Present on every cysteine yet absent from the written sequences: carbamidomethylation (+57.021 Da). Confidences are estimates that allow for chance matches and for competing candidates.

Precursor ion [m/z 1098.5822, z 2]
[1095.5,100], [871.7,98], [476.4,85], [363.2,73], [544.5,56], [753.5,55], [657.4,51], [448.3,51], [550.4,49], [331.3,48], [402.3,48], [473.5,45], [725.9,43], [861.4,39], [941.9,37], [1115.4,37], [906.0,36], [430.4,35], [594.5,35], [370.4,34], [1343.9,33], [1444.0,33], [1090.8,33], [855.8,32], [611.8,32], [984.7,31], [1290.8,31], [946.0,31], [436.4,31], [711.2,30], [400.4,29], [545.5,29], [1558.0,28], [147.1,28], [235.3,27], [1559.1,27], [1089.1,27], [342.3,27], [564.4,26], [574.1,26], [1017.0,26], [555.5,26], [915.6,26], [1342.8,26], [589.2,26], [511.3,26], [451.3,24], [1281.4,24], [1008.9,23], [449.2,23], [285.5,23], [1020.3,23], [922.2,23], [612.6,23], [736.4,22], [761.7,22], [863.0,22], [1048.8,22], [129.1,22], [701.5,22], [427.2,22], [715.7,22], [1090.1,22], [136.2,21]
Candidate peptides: {"ASFGLYNTTQEIDVLAAALAK": "confident"}
Monoisotopic mass: 2195.1474 Da | Measured neutral mass: 2195.150 Da | Stretches of unproven order: A1-G4, T9-E11, D13-V14, L19-A20
Ion assignments: 871.7: y9, 476.4: b5, 363.2: b4, 544.5: y6, 753.5: b7, 657.4: y7, 331.3: y3, 402.3: y4, 473.5: y5, 861.4: y16(2+), 1444.0: y14, 984.7: y10, 1558.0: y15, 147.1: y1, 1559.1: y15 isotope, 1342.8: y13, 736.4: b7-17, 136.2: immonium Y

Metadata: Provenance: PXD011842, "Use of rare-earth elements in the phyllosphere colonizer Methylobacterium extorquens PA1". The sample comes from Methylorubrum extorquens PA1. Sample details: strain: PA1; material: bacterial cells. The peptides result from digestion with trypsin. Acquisition details: instrument Orbitrap Fusion, fragmentation HCD. MS2 resolution: low (0.5 m/z tolerance).